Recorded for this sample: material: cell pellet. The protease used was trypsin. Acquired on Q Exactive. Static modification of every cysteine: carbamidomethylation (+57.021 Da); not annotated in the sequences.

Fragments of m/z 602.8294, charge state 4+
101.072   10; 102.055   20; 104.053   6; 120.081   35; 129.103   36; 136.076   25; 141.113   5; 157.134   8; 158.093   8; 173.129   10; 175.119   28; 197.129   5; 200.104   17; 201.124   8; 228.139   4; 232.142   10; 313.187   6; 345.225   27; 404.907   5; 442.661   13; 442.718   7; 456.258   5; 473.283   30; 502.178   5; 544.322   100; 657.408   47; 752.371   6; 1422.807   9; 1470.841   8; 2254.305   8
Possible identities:
1. KMLSYETLDKNVESIIAQLGR: 0.90
Formula: C105H178N28O34S; Calculated mass: 2407.2781 Da; Explained intensity: 71%; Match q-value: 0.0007; Source protein: Tyrosine--tRNA ligase (tyrS, A0A0B7H1I0); Location: 88-108; Observed mass: 2407.288 Da; Stretches of unproven order: K1-E6, T7-I15
Ions assigned:
101.072   10 "imm Q"; 102.055   20 "imm E"; 104.053   6 "imm M"; 120.081   35 "unassigned"; 129.103   36 "unassigned"; 136.076   25 "imm Y"; 141.113   5 "unassigned"; 157.134   8 "unassigned"; 158.093   8 "y1-NH3"; 173.129   10 "internal LS-CO"; 175.119   28 "y1"; 197.129   5 "unassigned"; 200.104   17 "internal AQ"; 201.124   8 "internal LS"; 228.139   4 "unassigned"; 232.142   10 "y2"; 313.187   6 "internal IAQ"; 345.225   27 "y3"; 404.907   5 "unassigned"; 442.661   13 "unassigned"; 442.718   7 "unassigned"; 456.258   5 "y4-NH3"; 473.283   30 "y4"; 502.178   5 "unassigned"; 544.322   100 "y5"; 657.408   47 "y6"; 752.371   6 "b6"; 1422.807   9 "unassigned"; 1470.841   8 "unassigned"; 2254.305   8 "unassigned"